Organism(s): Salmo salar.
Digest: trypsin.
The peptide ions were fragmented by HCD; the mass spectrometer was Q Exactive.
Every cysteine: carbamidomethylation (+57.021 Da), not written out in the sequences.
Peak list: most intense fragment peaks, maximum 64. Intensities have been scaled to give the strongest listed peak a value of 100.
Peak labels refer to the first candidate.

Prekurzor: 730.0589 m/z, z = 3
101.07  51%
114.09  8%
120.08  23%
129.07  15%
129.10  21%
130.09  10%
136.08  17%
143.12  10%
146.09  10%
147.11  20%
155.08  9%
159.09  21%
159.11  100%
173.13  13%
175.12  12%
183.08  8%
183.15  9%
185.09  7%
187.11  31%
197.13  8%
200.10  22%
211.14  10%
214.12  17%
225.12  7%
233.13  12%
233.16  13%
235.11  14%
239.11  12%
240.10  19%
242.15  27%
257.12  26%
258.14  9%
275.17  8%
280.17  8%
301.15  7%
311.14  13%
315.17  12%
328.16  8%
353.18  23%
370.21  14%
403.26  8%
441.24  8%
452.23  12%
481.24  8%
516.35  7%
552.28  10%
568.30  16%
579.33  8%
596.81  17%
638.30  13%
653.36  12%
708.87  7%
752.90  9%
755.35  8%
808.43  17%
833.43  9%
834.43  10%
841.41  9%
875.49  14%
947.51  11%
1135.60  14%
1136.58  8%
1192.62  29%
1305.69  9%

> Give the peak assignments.
mz,ion
147.11,y1
275.17,y2
403.26,y3
516.35,y4
875.49,y7
1135.60,y9
568.30,y9 2+
1192.62,y10
596.81,y10 2+
653.36,y11 2+
752.90,y13 2+
187.11,b2
315.17,b3
129.10,y1-H2O
130.09,y1-NH3
258.14,y2-NH3
708.87,y12-NH3 2+
808.43,y14-NH3 2+
159.11,a2
328.16,QAQ internal
370.21,QQL internal
441.24,QLQA internal
101.07,immonium Q
136.08,immonium Y

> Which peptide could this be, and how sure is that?
SVQQLQAQLGPYTEELKQK [firm]

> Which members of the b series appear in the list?
b2 and b3.

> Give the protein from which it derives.
Apolipoprotein A-IV (LOC106569632, A0A1S3M1D4), residues 170 to 188 (not unique: other genes encoding it, 1).

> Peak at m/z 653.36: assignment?
The peak at m/z 653.36 is y11 2+: the last 11 residues (LGPYTEELKQK), charge 2+.